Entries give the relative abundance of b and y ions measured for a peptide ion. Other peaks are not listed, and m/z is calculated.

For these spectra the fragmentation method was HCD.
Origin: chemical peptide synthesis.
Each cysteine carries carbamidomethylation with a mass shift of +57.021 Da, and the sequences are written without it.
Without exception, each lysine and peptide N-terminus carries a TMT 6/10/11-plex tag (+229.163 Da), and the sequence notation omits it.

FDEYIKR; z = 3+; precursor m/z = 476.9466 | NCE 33
175.119 26 (y1)
266.692 2 (y2 2+)
323.234 1 (y3 2+)
377.239 4 (b1)
404.766 44 (y4 2+)
469.287 100 (y5 2+)
492.266 54 (b2)
526.801 6 (y6 2+)
621.308 29 (b3)
627.860 37 (b6 2+)
784.371 12 (b4)
897.456 2 (b5)

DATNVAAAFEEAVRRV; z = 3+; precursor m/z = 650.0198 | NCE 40
274.187 7 (y2)
300.701 13 (y5 2+)
345.197 14 (b1)
365.222 11 (y6 2+)
416.234 11 (b2)
429.743 1 (y7 2+)
430.288 4 (y3)
503.277 4 (y8 2+)
517.282 14 (b3)
538.796 4 (y9 2+)
574.315 4 (y10 2+)
600.394 4 (y5)
609.833 6 (y11 2+)
631.325 100 (b4)
659.367 2 (y12 2+)
716.389 1 (y13 2+)
729.437 5 (y6)
730.393 35 (b5)
766.913 4 (y14 2+)
801.430 22 (b6)
802.431 24 (y15 2+)
837.936 6 (b14 2+)
858.479 4 (y7)
872.468 14 (b7)
943.505 12 (b8)
1005.548 2 (y8)
1076.585 4 (y9)
1147.622 5 (y10)
1218.659 4 (y11)
1219.616 5 (b10)

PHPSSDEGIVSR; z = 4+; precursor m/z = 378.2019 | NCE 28
175.119 14 (y1)
181.113 9 (y3 2+)
237.655 1 (y4 2+)
262.151 44 (y2)
361.219 100 (y3)
425.716 10 (b6 2+)
474.303 4 (y4)
490.238 5 (b7 2+)
518.748 75 (b8 2+)
531.325 4 (y5)
575.291 12 (b9 2+)
1036.490 1 (b8)

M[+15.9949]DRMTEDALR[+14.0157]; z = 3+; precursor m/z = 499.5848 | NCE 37
189.135 100 (y1)
302.219 8 (y2)
324.670 4 (b3 2+)
359.690 3 (y6 2+)
373.256 100 (y3)
377.206 6 (b1)
390.191 1 (b4 2+)
488.283 60 (y4)
492.233 5 (b2)
503.261 39 (y8 2+)
505.236 2 (b6 2+)
560.774 31 (y9 2+)
562.749 38 (b7 2+)
598.268 14 (b8 2+)
617.325 64 (y5)
654.810 4 (b9 2+)
718.373 37 (y6)
849.413 12 (y7)
1124.491 2 (b7)

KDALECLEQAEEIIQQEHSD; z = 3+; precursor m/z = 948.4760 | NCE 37
221.077 2 (y2)
294.218 3 (b1 2+)
351.731 52 (b2 2+)
358.136 46 (y3)
387.250 22 (b3 2+)
443.792 24 (b4 2+)
487.178 10 (y4)
508.313 50 (b5 2+)
587.428 9 (b1)
588.328 100 (b6 2+)
615.237 10 (y5)
644.870 46 (b7 2+)
702.455 20 (b2)
709.392 92 (b8 2+)
743.295 9 (y6)
773.421 76 (b9 2+)
808.940 38 (b10 2+)
856.380 12 (y7)
873.461 42 (b11 2+)
886.576 11 (b4)
937.982 58 (b12 2+)
969.464 3 (y8)
994.524 9 (b13 2+)
1015.619 19 (b5)
1051.066 2 (b14 2+)
1098.506 3 (y9)
1115.095 1 (b15 2+)
1175.649 8 (b6)
1227.549 3 (y10)
1288.734 7 (b7)
1298.586 3 (y11)
1417.776 8 (b8)
1545.835 1 (b9)

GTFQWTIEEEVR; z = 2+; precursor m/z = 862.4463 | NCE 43
175.119 100 (y1)
274.187 99 (y2)
287.192 31 (b1)
388.239 48 (b2)
403.230 27 (y3)
532.273 29 (y4)
535.308 41 (b3)
661.315 8 (y5)
663.366 77 (b4)
774.399 6 (y6)
849.446 18 (b5)
875.447 10 (y7)
950.493 18 (b6)
1061.526 8 (y8)
1063.577 4 (b7)
1189.585 3 (y9)
1192.620 4 (b8)
1321.663 2 (b9)
1336.653 2 (y10)
1549.774 2 (b11)

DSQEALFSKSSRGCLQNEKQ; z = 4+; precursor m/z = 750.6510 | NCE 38
147.076 13 (y1)
345.197 77 (b1)
432.229 33 (b2)
504.334 79 (y2)
560.288 49 (b3)
598.997 21 (b12 3+)
618.004 3 (b13 3+)
631.684 5 (y12 3+)
633.377 26 (y3)
660.695 15 (y13 3+)
671.347 13 (b14 3+)
681.362 5 (y9 2+)
689.330 95 (b4)
709.042 8 (b15 3+)
709.718 31 (y14 3+)
724.878 8 (y10 2+)
732.909 33 (b9 2+)
747.420 72 (y4)
751.728 21 (b16 3+)
760.367 100 (b5)
768.393 18 (y11 2+)
771.091 28 (y16 3+)
776.425 13 (b10 2+)
789.742 18 (b17 3+)
814.105 8 (y17 3+)
819.941 10 (b11 2+)
832.757 21 (b18 3+)
856.792 8 (y18 3+)
873.452 49 (b6)
875.478 31 (y5)
885.802 36 (y19 3+)
926.502 3 (b13 2+)
947.022 8 (y12 2+)
951.843 5 (b19 3+)
988.562 8 (y6)
990.538 21 (y13 2+)
1020.520 13 (b7)
1063.059 3 (b15 2+)
1064.073 21 (y14 2+)
1107.552 5 (b8)
1120.615 10 (y15 2+)
1127.089 8 (b16 2+)
1148.593 5 (y7)
1156.133 8 (y16 2+)
1205.615 10 (y8)
1220.655 8 (y17 2+)
1248.631 8 (b18 2+)
1328.200 5 (y19 2+)

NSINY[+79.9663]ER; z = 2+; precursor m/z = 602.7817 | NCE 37
175.119 100 (y1)
304.162 11 (y2)
344.213 37 (b1)
431.245 23 (b2)
544.329 17 (b3)
658.372 28 (b4)
661.234 8 (y4)
774.318 9 (y5)
861.350 22 (y6)
901.402 7 (b5)
1030.444 22 (b6)

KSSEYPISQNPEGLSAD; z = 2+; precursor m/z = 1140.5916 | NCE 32
205.082 2 (y2)
292.114 4 (y3)
405.198 1 (y4)
462.219 4 (y5)
587.428 13 (b1)
591.262 1 (y6)
674.460 5 (b2)
675.887 15 (b8 2+)
688.315 53 (y7)
739.916 28 (b9 2+)
761.492 4 (b3)
796.938 100 (b10 2+)
802.358 6 (y8)
845.464 6 (b11 2+)
890.535 30 (b4)
909.986 27 (b12 2+)
938.496 41 (b13 2+)
995.038 21 (b14 2+)
1017.448 1 (y10)
1038.554 10 (b15 2+)
1053.598 57 (b5)
1074.073 3 (b16 2+)
1150.651 6 (b6)
1227.585 3 (y12)
1263.735 30 (b7)
1350.767 11 (b8)
1478.826 10 (b9)
1592.868 20 (b10)

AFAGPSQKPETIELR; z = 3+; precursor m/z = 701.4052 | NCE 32
175.119 37 (y1)
288.203 100 (y2)
301.207 27 (b1)
417.246 4 (y3)
448.276 19 (b2)
519.313 19 (b3)
530.330 3 (y4)
576.334 19 (b4)
607.869 9 (y8 2+)
623.371 77 (b8 2+)
631.377 13 (y5)
671.898 6 (y9 2+)
715.414 1 (y10 2+)
736.419 22 (b10 2+)
760.419 7 (y6)
763.941 13 (y11 2+)
786.943 19 (b11 2+)
792.451 24 (y12 2+)
827.970 22 (y13 2+)
843.485 18 (b12 2+)
857.473 38 (y7)
888.478 5 (b7)
901.504 26 (y14 2+)
908.006 97 (b13 2+)
964.548 21 (b14 2+)
1214.731 2 (y8)
1245.736 1 (b8)
1429.821 2 (y10)
1526.874 1 (y11)
1583.895 1 (y12)

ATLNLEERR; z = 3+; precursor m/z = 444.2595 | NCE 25
166.114 100 (y2 2+)
175.119 22 (y1)
230.635 59 (y3 2+)
295.156 2 (y4 2+)
301.207 3 (b1)
331.220 2 (y2)
351.698 5 (y5 2+)
402.255 17 (b2)
408.720 3 (y6 2+)
460.263 4 (y3)
465.262 1 (y7 2+)
515.339 14 (b3)
515.786 3 (y8 2+)
578.830 12 (b8 2+)
629.382 19 (b4)
702.389 1 (y5)
742.466 4 (b5)
871.509 13 (b6)
1000.551 16 (b7)

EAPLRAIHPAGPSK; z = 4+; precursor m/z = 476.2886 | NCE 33
280.684 10 (y3 2+)
309.195 3 (y4 2+)
359.213 1 (b1)
373.228 7 (b8 3+)
376.276 6 (y1)
393.240 12 (y6 2+)
398.748 2 (b5 2+)
405.578 3 (b9 3+)
429.257 4 (b10 3+)
430.250 2 (b2)
434.266 2 (b6 2+)
448.265 4 (b11 3+)
463.308 12 (y2)
490.808 12 (b7 2+)
559.338 100 (b8 2+)
607.864 2 (b9 2+)
617.382 30 (y4)
643.383 4 (b10 2+)
671.893 5 (b11 2+)
688.419 6 (y5)

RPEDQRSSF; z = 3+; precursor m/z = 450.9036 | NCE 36
166.086 36 (y1)
193.639 14 (b1 2+)
253.118 11 (y2)
306.687 19 (b3 2+)
364.200 100 (b4 2+)
386.271 5 (b1)
428.230 20 (b5 2+)
483.220 5 (y8 2+)
496.251 9 (y4)
506.280 2 (b6 2+)
549.796 2 (b7 2+)
612.367 2 (b3)
624.310 60 (y5)
727.394 8 (b4)
739.337 17 (y6)
855.452 4 (b5)
868.380 6 (y7)
965.432 20 (y8)

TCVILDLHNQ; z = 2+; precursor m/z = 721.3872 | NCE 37
147.076 1 (y1)
261.119 7 (y2)
331.218 5 (b1)
398.178 11 (y3)
491.249 12 (b2)
511.262 4 (y4)
590.317 32 (b3)
591.331 9 (b8 2+)
648.353 5 (b9 2+)
703.401 31 (b4)
816.485 12 (b5)
931.512 100 (b6)
1044.596 25 (b7)